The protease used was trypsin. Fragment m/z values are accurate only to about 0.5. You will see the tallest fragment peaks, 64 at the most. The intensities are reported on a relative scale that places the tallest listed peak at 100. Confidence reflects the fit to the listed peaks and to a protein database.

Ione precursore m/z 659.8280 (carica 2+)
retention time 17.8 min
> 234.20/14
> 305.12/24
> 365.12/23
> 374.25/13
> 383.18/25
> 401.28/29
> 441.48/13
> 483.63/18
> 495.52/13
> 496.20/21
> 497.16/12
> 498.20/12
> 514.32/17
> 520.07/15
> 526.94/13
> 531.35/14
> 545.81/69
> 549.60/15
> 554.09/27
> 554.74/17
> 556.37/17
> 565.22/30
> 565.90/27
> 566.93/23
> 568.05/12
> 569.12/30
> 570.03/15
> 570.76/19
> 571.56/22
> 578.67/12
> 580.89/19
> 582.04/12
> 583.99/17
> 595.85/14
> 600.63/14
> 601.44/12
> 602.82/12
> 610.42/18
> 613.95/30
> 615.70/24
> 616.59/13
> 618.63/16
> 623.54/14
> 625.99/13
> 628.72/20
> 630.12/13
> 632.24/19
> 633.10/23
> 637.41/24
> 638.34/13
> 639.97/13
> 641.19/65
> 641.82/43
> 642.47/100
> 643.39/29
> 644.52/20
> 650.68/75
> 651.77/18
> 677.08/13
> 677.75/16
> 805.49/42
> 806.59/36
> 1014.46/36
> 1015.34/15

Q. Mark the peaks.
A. 234.20 [y2+], 305.12 [y3+], 383.18 [b4-H2O+], 401.28 [b4+], 496.20 [b5-H2O+], 514.32 [b5+], 531.35 [y5-H2O+], 554.09 [y10++], 642.47 [b6+], 643.39 [b6+ iso1], 650.68 [prec-H2O++], 805.49 [y7+], 1014.46 [b9+], 1015.34 [b9+ iso1]

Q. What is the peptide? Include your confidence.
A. (pyro)-QTSTLKQEDASK (0.98)